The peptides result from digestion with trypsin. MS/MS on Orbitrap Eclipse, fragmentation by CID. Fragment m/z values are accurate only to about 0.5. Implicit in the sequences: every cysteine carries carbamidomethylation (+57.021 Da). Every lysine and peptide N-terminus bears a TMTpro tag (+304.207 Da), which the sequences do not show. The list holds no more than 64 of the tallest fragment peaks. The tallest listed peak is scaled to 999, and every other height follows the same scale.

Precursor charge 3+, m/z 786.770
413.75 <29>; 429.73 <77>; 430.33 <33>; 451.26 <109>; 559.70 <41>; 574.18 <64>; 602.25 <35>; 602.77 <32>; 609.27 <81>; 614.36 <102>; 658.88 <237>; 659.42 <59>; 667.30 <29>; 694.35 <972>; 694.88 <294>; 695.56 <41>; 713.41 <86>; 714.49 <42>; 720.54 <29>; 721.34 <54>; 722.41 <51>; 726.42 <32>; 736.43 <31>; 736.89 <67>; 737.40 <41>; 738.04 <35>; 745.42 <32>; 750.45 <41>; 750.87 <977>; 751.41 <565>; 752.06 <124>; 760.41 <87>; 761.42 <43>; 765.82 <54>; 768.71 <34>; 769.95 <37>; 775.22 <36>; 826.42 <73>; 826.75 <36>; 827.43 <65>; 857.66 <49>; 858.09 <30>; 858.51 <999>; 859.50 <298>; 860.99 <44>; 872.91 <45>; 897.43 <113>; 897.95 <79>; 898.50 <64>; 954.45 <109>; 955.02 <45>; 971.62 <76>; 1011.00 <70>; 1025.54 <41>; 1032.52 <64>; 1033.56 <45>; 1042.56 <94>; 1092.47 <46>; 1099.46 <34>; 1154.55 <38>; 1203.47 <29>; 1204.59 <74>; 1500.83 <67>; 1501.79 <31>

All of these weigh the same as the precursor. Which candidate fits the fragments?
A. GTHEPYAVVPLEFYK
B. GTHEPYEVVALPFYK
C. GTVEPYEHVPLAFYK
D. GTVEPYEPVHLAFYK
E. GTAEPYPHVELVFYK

Candidate B. The matched b and y ions number 7 for A, 17 for B, 9 for C, 6 for D and 8 for E.

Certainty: high, 99%
Fragment ions:
413.75	b5++
429.73	y4++
451.26	y1
559.70	b7++
609.27	b8++
614.36	y2
658.88	b9++
694.35	b10++
750.87	b11++
826.42	b5
858.51	y4
859.50	y4 isotope
872.91	b13++
954.45	b14++
971.62	y5
1025.54	y6-NH3
1042.56	y6
1500.83	b11
1501.79	b11 isotope